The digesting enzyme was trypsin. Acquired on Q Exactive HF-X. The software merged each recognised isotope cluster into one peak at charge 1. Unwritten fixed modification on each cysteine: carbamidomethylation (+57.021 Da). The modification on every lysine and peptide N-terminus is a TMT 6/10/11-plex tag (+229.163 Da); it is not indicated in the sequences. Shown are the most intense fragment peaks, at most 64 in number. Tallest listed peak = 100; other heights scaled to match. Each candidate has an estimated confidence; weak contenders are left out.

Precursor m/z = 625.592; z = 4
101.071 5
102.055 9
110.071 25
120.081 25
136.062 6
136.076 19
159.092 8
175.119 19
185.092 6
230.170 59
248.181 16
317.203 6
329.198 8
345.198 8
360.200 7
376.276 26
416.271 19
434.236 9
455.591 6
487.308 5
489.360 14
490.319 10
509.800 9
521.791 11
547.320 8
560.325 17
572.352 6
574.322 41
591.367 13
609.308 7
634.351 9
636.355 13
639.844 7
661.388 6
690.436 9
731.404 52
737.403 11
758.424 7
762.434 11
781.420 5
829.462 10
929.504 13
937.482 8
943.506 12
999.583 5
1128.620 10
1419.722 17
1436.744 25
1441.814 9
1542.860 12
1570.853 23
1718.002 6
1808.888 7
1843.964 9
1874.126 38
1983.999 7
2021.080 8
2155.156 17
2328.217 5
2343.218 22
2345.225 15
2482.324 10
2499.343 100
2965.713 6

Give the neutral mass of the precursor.
First m/z − 1.00728, then × 4: 2498.339 Da.

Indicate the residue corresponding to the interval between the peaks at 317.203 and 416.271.
The distance between the peaks is 99.068, which fits the residue mass of valine (V), 99.068.

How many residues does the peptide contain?
Length: 19 residues.

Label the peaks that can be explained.
102.055 (Imm-E), 120.081 (Imm-F), 136.076 (Imm-Y), 175.119 (y1+), 230.170 (tag ion), 317.203 (b1+), 416.271 (b2+), 434.236 (y4+), 547.320 (y5+), 634.351 (y6+), 636.355 (b4+), 731.404 (y7+), 737.403 (b5+), 929.504 (y9+), 937.482 (b7+), 1441.814 (b9+), 1542.860 (a10+), 1570.853 (b10+), 2499.343 (precursor+)

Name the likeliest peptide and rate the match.
SVYGTAEFKEPTPSLTASR, 99%

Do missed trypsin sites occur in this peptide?
1, after K9.